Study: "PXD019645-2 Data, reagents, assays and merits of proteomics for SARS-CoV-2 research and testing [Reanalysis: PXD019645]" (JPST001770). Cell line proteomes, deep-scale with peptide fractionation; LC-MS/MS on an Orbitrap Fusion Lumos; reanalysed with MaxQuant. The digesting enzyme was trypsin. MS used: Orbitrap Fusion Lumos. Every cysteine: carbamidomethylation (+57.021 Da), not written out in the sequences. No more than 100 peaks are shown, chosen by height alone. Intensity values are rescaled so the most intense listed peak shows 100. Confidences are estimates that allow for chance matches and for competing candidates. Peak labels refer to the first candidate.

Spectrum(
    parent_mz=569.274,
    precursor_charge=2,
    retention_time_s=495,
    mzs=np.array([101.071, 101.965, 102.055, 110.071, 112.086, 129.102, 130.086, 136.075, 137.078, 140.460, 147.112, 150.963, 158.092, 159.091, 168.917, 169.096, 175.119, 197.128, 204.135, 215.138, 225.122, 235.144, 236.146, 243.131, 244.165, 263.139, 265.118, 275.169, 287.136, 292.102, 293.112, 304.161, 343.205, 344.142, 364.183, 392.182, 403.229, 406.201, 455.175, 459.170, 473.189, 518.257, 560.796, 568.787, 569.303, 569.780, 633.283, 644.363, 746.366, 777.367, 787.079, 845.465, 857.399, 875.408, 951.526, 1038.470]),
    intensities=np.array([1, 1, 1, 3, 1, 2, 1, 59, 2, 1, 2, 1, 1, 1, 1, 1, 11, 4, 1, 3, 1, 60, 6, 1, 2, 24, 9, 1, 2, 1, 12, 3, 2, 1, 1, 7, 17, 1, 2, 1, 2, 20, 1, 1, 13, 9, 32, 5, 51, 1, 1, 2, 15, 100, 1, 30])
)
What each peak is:
m/z 175.119: y1
m/z 304.161: y2
m/z 403.229: y3
m/z 518.257: y4
m/z 633.283: y5
m/z 746.366: y6
m/z 875.408: y7
m/z 1038.470: y8
m/z 263.139: b2
m/z 392.182: b3
m/z 158.092: y1-17
m/z 287.136: y2-17
m/z 857.399: y7-18
m/z 235.144: a2
m/z 364.183: a3
m/z 265.118: internal YE-28
m/z 293.112: internal YE
m/z 344.142: internal IDD
m/z 459.170: internal DDVE
m/z 473.189: internal EIDD
m/z 102.055: immonium E
m/z 112.086: immonium R-17
m/z 136.075: immonium Y
m/z 137.078: immonium Y M+1
m/z 236.146: a2 M+1
Candidate: VYEIDDVER (confidence 99%)
Modifications: none
Chemical formula: C49H76N12O19
Backbone bonds with an ion: 8 of 8
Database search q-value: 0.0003
Precursor neutral mass: 1136.533 Da
Order taken from the database: none